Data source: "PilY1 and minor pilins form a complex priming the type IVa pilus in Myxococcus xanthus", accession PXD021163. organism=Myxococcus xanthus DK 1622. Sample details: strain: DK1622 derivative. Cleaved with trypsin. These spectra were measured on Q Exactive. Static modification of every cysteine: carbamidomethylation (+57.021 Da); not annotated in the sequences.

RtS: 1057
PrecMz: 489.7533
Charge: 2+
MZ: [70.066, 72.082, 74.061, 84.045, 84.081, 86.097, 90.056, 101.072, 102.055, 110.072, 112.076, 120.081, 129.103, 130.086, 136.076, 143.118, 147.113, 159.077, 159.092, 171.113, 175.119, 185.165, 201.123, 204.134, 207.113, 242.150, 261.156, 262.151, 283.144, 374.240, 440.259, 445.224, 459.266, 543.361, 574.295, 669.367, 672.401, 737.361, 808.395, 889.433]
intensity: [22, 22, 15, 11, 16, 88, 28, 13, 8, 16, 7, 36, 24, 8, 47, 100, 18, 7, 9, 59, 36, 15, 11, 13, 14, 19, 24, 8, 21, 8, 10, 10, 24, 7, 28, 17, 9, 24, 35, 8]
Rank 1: GIAYDAVNR
Match probability: 99%
Elemental formula: C42H67N13O14; Calculated monoisotopic mass: 977.4930 Da; Error: -1.0 ppm; Bond coverage: 5 of 8; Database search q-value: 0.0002; Protein: Lipoprotein (MXAN_2866, Q1D8E6); Protein positions: 264-272; Taxon: Myxococcus xanthus; Observed mass: 977.492 Da; Residues whose order the peaks leave open: G1-I2, A6-N8
Explained peaks:
- 143.118: a2
- 86.097: imm. L/I
- 171.113: b2
- 136.076: imm. Y
- 175.119: y1
- 808.395: y7
- 574.295: y5
- 459.266: y4
- 737.361: y6
- 72.082: imm. V
- 242.150: b3